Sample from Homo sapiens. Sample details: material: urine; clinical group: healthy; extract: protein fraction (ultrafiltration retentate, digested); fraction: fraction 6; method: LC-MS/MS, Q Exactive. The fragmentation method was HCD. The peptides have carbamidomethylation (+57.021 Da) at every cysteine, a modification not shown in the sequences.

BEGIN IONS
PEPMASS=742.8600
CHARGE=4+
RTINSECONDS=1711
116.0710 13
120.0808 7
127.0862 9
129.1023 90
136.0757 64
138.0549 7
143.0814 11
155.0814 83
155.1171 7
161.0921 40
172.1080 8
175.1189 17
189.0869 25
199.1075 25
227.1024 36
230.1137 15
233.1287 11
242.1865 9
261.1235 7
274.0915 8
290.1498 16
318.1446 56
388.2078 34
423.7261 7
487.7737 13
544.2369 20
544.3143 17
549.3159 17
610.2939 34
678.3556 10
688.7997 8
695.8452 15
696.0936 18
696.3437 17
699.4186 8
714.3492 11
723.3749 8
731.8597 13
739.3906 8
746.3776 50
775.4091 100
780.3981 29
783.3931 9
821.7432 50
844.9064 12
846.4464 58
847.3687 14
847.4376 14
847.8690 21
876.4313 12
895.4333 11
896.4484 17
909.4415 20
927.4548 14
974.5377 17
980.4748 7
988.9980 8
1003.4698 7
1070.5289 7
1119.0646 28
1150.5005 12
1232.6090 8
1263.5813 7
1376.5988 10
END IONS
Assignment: TSPGYPEPYGKGQESSTDIKAPEGFAVR
Confidence: probable, 90%
Molecular formula: C131H198N34O45
Theoretical neutral mass: 2967.4250 Da
Precursor mass error: -4.8 ppm
Explained intensity: 67%
Bond coverage: 14 of 27
Protein match: Complement C1r subcomponent-like protein (C1RL, Q9NZP8)
Fragment annotation:
120.0808: imm. F
127.0862: internal PG-CO
136.0757: imm. Y
155.0814: internal PG
161.0921: a2
175.1189: y1
189.0869: b2
199.1075: internal PE-CO
227.1024: internal PE
233.1287: internal YP-CO
242.1865: internal IK
261.1235: internal YP
318.1446: internal PGY
388.2078: y7^2
423.7261: y8^2
487.7737: y9^2
544.2369: internal PGYPE
544.3143: y10^2
549.3159: y5
678.3556: y6
695.8452: y26^4
696.0936: y26^4+i
696.3437: y26^4+2i
739.3906: y14^2
746.3776: y21^3
775.4091: y7
821.7432: y23^3
846.4464: y8
896.4484: y17^2
927.4548: y26^3
974.5377: y9
988.9980: y19^2
1070.5289: y20^2
1119.0646: y21^2